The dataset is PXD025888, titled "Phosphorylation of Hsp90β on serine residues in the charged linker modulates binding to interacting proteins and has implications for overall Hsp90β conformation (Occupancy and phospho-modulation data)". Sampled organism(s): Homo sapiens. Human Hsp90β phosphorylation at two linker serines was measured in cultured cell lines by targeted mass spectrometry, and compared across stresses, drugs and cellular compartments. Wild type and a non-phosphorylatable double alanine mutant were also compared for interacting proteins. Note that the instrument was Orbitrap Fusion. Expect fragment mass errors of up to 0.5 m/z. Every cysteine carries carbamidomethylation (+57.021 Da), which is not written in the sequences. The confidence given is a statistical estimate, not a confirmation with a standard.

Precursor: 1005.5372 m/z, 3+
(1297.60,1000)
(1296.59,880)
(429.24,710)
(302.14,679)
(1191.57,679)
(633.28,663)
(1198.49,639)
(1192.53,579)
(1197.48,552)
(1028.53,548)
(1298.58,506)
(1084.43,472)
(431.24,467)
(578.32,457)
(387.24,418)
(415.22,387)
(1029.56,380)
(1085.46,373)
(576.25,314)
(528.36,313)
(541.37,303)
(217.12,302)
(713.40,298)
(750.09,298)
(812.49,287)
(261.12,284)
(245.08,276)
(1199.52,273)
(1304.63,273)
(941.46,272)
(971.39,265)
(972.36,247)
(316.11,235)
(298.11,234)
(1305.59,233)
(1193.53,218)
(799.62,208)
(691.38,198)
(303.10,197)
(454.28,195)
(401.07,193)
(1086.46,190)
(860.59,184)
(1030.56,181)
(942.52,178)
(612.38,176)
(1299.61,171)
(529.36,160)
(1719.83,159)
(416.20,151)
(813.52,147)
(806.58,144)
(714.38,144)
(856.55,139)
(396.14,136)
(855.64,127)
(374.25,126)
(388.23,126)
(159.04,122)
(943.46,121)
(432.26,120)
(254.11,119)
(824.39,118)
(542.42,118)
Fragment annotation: [(254.11, "y2"), (454.28, "y4"), (541.37, "y5"), (612.38, "y6"), (713.40, "y7"), (812.49, "y8"), (941.46, "y9"), (1028.53, "y10"), (1191.57, "y11"), (1304.63, "y12"), (824.39, "b7"), (971.39, "b8"), (1084.43, "b9"), (1197.48, "b10"), (1296.59, "b11"), (799.62, "b14++"), (542.42, "y5 isotope"), (714.38, "y7 isotope"), (813.52, "y8 isotope"), (942.52, "y9 isotope"), (1029.56, "y10 isotope"), (1085.46, "b9 isotope"), (1192.53, "y11 isotope"), (1305.59, "y12 isotope")]
Likeliest peptide: VNSEQEHFLIVPFGLLYSEVTASSLVK[Label:13C(6)15N(2)] [firm, 99%]
Modified residues: a heavy SILAC label on K27
Theoretical neutral mass: 3013.5892 Da
Organism: Homo sapiens
Neutral mass: 3013.590 Da
Stretches of unproven order: V1-H7, P12-G14, S24-L25, V26-K27